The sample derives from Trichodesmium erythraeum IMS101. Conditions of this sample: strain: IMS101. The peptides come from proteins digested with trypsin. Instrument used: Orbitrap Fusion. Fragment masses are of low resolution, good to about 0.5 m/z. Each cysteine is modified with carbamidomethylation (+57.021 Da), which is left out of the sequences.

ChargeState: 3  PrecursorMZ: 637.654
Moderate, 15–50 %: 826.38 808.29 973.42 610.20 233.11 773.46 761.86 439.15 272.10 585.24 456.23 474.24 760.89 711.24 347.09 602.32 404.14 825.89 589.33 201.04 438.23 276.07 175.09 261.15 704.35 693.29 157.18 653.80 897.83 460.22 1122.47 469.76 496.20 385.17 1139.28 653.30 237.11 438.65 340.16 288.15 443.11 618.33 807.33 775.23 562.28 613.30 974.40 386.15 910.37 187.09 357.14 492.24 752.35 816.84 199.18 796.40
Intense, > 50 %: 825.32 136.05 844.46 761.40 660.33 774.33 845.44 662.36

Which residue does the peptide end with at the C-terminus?
K = lysine.

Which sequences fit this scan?
HVSDGNTNLEAIAEAIEK - confident, 99%

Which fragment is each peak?
ion	m/z
b8	825.32
y8	844.46
y6	660.33
y8 isotope	845.44
b8-NH3	808.29
y9	973.42
b6	610.20
y7	773.46
b15^2	761.86
b4	439.15
b7	711.24
y5	589.33
y2	276.07
b7-H2O	693.29
y4	460.22
b9^2	469.76
b5	496.20
b13-NH3^2 or b13-H2O^2	653.30
b2	237.11
b8-H2O	807.33
y9 isotope	974.40

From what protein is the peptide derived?
Transketolase (Tery_0450, Q119B5), residues 220 to 237.

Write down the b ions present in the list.
b2, b4, b5, b6, b7, b8, b9 and b15.

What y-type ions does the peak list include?
y2, y4, y5, y6, y7, y8 and y9.